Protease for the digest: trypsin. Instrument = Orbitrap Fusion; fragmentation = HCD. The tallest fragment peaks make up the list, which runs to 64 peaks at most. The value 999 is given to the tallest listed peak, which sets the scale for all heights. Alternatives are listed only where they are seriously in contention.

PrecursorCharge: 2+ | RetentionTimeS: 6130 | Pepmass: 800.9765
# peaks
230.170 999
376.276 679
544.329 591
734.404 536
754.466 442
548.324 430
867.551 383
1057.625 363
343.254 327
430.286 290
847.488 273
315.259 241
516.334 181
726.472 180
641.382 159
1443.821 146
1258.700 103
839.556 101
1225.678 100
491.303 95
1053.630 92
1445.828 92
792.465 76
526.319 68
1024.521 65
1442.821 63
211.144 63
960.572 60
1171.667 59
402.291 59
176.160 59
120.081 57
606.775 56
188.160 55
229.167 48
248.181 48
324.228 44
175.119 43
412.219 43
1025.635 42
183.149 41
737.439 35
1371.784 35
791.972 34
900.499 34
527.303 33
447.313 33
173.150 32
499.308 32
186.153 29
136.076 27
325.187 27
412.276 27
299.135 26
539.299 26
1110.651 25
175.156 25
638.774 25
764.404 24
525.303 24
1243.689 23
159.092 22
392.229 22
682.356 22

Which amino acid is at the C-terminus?
K (lysine).

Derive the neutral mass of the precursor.
Neutral mass = 2 × (m/z − 1.00728) = 1599.938 Da.

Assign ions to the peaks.
* 159.09 = imm. W
* 183.15 = internal PL-CO
* 211.14 = internal PL
* 230.17 = intact tag
* 299.14 = internal SNP
* 315.26 = a1
* 324.23 = internal PLL
* 325.19 = internal NPL
* 343.25 = b1
* 376.28 = y1
* 402.29 = a2
* 412.22 = internal SNPL
* 412.28 = b2-H2O
* 430.29 = b2
* 491.30 = y2
* 516.33 = a3
* 526.32 = b3-H2O
* 527.30 = b3-NH3
* 544.33 = b3
* 548.32 = y3
* 641.38 = b4
* 682.36 = internal PLLWGD
* 726.47 = a5
* 734.40 = y4
* 737.44 = b5-NH3
* 754.47 = b5
* 791.97 = prec-H2O²⁺
* 792.47 = prec-NH3²⁺
* 839.56 = a6
* 847.49 = y5
* 867.55 = b6
* 960.57 = y6
* 1025.64 = a7
* 1053.63 = b7
* 1057.63 = y7
* 1110.65 = b8
* 1171.67 = y8
* 1225.68 = b9
* 1258.70 = y9

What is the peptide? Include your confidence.
(tmt)-LSNPLLWGDK(tmt) - 0.99

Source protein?
Cytochrome P450 4p1 (Cyp4p1, Q9V558), residues 227 to 236.